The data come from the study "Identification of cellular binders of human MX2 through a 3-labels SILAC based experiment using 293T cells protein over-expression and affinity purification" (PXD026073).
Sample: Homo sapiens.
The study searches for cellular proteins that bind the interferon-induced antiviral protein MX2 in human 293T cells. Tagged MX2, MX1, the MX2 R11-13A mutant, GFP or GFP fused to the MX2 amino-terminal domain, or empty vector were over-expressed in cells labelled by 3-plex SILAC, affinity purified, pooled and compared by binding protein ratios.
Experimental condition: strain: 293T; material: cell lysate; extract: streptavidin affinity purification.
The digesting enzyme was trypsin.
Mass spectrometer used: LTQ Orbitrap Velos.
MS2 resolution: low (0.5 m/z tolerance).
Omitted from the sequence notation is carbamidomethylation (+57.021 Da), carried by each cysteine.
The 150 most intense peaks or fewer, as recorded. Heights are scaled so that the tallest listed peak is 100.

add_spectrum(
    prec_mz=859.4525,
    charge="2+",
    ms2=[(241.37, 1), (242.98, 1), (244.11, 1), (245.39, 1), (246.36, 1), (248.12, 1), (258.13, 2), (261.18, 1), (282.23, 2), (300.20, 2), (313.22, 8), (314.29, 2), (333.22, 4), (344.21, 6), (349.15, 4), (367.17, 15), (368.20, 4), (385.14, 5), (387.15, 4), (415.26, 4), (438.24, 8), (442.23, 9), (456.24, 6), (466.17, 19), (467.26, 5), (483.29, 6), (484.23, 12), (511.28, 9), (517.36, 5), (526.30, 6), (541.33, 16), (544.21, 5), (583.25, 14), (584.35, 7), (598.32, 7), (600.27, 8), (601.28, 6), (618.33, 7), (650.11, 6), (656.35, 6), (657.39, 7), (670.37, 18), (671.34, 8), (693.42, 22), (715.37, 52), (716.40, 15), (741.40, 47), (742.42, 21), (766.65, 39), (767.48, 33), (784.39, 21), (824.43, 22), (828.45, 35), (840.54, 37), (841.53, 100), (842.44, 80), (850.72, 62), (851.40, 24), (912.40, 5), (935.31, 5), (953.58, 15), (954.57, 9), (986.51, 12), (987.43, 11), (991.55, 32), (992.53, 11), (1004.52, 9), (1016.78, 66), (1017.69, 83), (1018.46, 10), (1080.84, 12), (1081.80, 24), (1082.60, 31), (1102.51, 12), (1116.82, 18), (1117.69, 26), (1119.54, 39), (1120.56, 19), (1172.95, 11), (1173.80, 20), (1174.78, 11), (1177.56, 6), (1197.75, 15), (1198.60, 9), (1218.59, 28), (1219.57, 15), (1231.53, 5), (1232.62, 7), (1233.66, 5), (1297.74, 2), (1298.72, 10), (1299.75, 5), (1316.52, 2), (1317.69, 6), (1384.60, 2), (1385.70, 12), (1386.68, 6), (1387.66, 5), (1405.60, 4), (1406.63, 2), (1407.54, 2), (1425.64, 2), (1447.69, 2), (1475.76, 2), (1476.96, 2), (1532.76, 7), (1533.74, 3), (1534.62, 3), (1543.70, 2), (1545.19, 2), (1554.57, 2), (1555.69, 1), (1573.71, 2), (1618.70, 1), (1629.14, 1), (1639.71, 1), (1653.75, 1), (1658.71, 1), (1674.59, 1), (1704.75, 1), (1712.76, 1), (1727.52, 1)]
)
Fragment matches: 313.22 (y2); 442.23 (y3); 541.33 (y4); 670.37 (y5); 741.40 (y6); 840.54 (y7); 953.58 (y8); 1082.60 (y9); 1197.75 (y10); 1298.72 (y11); 650.11 (y11^2); 1385.70 (y12); 693.42 (y12^2); 1532.76 (y13); 766.65 (y13^2); 333.22 (b3); 1177.56 (b11); 1405.60 (b13); 618.33 (b6-18); 850.72 (precursor-18^2); 671.34 (y5 iso1); 742.42 (y6 iso1); 954.57 (y8 iso1); 1198.60 (y10 iso1); 1299.75 (y11 iso1); 1386.68 (y12 iso1); 1406.63 (b13 iso1); 1533.74 (y13 iso1)
Leading candidate: GQFSTDELVAEVEK(+4.03)R(+6.02) (almost certain, 99%)
Modifications: a SILAC label on K14 and a heavy SILAC label on R15; Molecular formula: C67[13C]6H114[2H]4N20O27; Monoisotopic mass: 1716.8928 Da; Mass error: -1.3 ppm; Matched intensity: 28%; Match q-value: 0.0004; Stretches of unproven order: G1-Q2, K14-R15